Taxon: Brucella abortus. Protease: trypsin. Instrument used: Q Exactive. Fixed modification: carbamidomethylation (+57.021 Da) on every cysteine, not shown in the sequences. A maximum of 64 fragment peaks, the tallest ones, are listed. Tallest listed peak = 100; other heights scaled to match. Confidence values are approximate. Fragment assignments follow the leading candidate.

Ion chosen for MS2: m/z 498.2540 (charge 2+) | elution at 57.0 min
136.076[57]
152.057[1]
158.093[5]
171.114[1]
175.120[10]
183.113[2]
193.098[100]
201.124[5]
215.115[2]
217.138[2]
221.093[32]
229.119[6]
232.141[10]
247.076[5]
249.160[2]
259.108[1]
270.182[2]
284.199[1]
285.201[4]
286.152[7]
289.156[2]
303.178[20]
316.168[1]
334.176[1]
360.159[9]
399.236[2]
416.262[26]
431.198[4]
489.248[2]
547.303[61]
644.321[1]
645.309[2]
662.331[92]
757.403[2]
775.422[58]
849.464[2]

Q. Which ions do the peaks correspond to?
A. y1 +R at 175.120; y2 +G at 232.141; y3 +A at 303.178; y4 +L at 416.262; y5 +M at 547.303; y6 +D at 662.331; y7 +L at 775.422; b2 +GY at 221.093; b3 +L at 334.176; y1-NH3 at 158.093; y2-NH3 at 215.115; y3-NH3 at 286.152; y4-NH3 at 399.236; y6-H2O at 644.321; y6-NH3 at 645.309; y7-H2O at 757.403; b3-H2O at 316.168; b4-H2O at 431.198; a2 at 193.098; precursor-H2O++ at 489.248; int LD-CO at 201.124; int LD at 229.119; int DM at 247.076; int LDM at 360.159; immonium Y at 136.076

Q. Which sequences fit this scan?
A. GYLDMLAGR
Confidence: 0.99